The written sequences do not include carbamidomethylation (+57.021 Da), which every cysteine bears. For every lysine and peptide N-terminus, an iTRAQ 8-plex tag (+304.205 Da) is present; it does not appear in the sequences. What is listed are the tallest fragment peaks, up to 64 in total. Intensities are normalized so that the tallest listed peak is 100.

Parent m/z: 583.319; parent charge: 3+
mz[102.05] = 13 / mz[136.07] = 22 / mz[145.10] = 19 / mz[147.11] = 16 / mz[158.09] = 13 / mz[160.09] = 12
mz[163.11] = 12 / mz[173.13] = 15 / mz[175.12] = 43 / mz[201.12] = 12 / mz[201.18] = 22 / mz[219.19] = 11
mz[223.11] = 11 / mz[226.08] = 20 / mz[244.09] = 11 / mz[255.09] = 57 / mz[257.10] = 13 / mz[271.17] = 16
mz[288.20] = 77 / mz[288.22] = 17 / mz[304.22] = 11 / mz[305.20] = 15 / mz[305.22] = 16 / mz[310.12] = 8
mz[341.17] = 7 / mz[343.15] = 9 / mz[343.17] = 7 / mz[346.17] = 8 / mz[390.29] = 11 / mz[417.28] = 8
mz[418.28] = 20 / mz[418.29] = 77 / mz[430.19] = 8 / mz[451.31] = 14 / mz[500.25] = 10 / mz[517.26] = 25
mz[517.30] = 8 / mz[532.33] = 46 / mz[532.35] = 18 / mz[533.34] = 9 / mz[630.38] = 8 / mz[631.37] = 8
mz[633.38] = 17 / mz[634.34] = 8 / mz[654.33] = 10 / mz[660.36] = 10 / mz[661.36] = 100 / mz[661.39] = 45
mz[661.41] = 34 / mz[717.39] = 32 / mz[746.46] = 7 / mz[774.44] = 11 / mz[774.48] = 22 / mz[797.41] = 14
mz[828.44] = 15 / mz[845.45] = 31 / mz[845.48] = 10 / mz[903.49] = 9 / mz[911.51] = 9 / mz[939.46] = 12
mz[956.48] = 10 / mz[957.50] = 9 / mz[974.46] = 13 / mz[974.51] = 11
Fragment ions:
- y2, 288.20
- b1, 418.29
- b3, 661.39
- y1, 175.12
- y6, 717.39
- y7, 845.45
- y4, 517.26
- b4, 774.48
- b2, 532.35
- a3, 633.38
- y2-17, 271.17
- immonium E, 102.05
- y1-17, 158.09
- y8, 974.51
- y4-17, 500.25
- y8-18, 956.48
- SIND internal, 430.19
Candidate: INELEQSINDLR
Match probability: 0.99
Other contenders: none
Intensity explained: 39% | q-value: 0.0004 | Order not shown by the fragments: S7-I8, N9-D10

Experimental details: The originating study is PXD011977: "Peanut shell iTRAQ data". The biological material was derived from Arachis hypogaea. Protein digestion was performed with trypsin. Data acquired on TripleTOF 5600.